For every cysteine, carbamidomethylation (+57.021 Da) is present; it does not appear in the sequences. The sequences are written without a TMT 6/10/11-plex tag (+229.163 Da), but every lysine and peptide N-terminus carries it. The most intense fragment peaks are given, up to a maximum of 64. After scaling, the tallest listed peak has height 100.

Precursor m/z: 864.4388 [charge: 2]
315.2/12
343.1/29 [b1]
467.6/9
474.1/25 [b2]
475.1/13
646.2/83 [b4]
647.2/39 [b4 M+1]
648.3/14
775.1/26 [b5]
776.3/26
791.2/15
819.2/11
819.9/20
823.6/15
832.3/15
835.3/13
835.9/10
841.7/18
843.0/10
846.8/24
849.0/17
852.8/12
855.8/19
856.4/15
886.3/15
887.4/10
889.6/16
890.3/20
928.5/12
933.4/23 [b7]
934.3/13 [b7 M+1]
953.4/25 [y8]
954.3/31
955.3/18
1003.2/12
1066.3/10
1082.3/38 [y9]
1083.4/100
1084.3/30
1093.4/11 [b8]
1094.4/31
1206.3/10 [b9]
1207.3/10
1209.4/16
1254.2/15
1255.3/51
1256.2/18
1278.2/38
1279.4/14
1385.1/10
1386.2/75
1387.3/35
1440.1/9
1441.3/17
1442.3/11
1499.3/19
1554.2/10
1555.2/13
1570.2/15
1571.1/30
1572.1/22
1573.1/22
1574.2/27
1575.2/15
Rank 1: LMGDESACIAYIR
Assignment confidence: 99%
Elemental formula: C71[13C]4H123N18[15N]O23S2 | Matched intensity: 23% | Bonds covered: 7 of 12 | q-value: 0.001 | Observed mass: 1726.863 Da | Peptide ends: one end was not made by the enzyme | Stretches of unproven order: G3-D4, S6-A7, A10-R13

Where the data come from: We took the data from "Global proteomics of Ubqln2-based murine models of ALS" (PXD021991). The study covers Homo sapiens and Mus musculus. Sample details: material: hippocampus; tmt channels: Ubqln2 knockout and wild type littermates mixed; method: TMT10-plex SPS-MS3, Orbitrap Fusion; fraction: 6. The proteins underwent trypsin digestion. Note that fragmentation was by CID. Low-resolution MS/MS; allow 0.5 m/z on fragment masses.